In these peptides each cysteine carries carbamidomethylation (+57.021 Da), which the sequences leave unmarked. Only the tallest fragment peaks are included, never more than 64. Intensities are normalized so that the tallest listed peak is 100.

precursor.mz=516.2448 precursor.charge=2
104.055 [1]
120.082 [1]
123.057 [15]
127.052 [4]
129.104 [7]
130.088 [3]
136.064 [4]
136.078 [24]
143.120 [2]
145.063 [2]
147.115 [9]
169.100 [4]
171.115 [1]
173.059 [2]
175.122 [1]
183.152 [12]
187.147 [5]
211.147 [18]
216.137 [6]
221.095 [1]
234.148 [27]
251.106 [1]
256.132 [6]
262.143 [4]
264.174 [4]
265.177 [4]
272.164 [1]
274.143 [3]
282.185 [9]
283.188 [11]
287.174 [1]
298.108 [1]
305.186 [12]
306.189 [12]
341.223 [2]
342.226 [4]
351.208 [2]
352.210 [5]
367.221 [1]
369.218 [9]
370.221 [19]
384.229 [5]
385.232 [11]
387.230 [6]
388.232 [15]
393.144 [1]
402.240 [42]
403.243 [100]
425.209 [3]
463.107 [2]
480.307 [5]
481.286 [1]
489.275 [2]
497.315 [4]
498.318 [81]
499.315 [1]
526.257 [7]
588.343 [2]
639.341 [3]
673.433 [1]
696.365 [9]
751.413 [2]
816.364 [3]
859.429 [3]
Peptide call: GDYGITYDK (0.90)
Calculated mass: 1030.4607 Da
Precursor error: +13.9 ppm
Matched intensity: 13%
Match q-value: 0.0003
Protein: DUF1846 domain-containing protein (BTBSAS_50129, A0A1D2LNM7)
Precursor neutral mass: 1030.475 Da
Order not fixed by the main ion series: G1-D2
Interpreted peaks:
  129.104 y1-H2O
  130.088 y1-NH3
  136.078 imm(Y)
  145.063 a2
  147.115 y1
  173.059 b2
  262.143 y2
  393.144 b4
  425.209 y3
  526.257 y4
  639.341 y5
  696.365 y6
  859.429 y7

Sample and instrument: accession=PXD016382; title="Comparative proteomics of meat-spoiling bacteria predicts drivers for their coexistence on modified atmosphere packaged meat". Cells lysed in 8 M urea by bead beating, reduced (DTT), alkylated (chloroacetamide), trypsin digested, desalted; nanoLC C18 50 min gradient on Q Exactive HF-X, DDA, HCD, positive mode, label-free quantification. Conditions of this sample: material: bacterial cells; medium: meat simulation medium; time: exponential growth phase. The digesting enzyme was trypsin. Mass spectrometer Q Exactive HF-X, fragmentation HCD.